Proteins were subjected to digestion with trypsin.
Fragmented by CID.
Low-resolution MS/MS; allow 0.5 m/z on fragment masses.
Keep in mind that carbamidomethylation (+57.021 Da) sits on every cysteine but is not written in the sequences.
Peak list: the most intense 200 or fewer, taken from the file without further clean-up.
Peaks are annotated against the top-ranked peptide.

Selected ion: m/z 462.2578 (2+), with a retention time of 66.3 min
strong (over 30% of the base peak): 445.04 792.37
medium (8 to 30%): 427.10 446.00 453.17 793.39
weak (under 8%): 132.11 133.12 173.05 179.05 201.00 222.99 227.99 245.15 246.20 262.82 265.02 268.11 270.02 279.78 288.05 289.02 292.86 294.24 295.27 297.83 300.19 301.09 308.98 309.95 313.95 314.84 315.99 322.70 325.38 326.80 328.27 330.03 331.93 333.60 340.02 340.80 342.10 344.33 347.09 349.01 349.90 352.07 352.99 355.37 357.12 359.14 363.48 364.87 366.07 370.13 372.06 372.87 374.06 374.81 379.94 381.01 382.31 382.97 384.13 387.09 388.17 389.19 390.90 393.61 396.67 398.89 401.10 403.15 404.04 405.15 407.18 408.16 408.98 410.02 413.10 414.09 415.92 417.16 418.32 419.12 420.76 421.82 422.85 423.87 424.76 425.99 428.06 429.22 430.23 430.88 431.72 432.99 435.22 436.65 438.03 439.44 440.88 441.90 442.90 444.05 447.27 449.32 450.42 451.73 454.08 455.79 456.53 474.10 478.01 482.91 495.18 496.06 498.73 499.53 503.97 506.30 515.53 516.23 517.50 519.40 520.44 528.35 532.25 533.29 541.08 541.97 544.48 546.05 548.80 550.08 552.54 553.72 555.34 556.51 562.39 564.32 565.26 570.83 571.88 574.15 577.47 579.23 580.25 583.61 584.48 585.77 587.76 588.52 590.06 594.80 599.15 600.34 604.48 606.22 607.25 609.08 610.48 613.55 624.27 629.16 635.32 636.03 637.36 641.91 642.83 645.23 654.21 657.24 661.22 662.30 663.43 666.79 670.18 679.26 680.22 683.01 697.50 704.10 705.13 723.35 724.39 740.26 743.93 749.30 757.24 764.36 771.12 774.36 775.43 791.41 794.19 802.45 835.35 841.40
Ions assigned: [(132.11, "y1+"), (245.15, "y2+"), (495.18, "y4+"), (723.35, "y6+"), (429.22, "b4+"), (679.26, "b6+"), (792.37, "b7+"), (774.36, "b7-H2O+"), (453.17, "precursor-H2O++"), (430.23, "b4+ isotope"), (496.06, "y4+ isotope"), (680.22, "b6+ isotope"), (724.39, "y6+ isotope"), (775.43, "b7-H2O+ isotope"), (793.39, "b7+ isotope")]
ID: TVVESYLL
Chance of being right: 99%
Molecular formula: C43H70N8O14
Precursor error: -0.1 ppm
Backbone bonds with an ion: 4 of 7
Order taken from the database: T1-V2, V3-E4, S5-Y6